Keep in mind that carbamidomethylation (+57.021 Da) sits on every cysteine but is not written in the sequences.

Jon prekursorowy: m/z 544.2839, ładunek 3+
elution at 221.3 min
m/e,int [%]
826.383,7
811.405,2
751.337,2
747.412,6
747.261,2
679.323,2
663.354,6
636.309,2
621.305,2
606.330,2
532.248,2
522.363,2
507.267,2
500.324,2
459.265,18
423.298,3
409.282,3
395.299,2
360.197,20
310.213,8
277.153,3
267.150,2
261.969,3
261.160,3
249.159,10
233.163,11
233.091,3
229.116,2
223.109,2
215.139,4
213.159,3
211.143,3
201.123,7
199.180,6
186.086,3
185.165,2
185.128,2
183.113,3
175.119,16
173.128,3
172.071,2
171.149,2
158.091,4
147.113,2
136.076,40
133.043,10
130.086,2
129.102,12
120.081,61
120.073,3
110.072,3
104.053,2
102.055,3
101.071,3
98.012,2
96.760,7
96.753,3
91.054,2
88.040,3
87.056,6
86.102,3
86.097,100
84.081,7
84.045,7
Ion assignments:
86.097 immonium L/I
87.056 immonium N
88.040 immonium D
120.081 immonium F
133.043 immonium C(cam)
158.091 y1-17
172.071 internal-GN
175.119 y1
185.165 internal-VL-28
186.086 internal-AN
211.143 b2
213.159 internal-VL
310.213 b3
360.197 y3
395.299 a4
409.282 internal-PVLV
423.298 b4
459.265 y4
522.363 b5
606.330 y5
663.354 y6
Best hit: IPVLVGNCDGFVANR
Confidence: 99%
Precursor mass error: +0.1 ppm
Intensity explained: 58%
Backbone bonds with an ion: 9 of 14
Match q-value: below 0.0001
Observed mass: 1629.830 Da
Residues the ladder does not order: I1-P2, G6-D9, A13-N14

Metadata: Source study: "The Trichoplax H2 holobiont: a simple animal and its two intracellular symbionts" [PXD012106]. The biological source of the sample is Trichoplax sp. H2. Proteins were cut into peptides with trypsin. The measurements used Q Exactive as the mass spectrometer and HCD for fragmentation.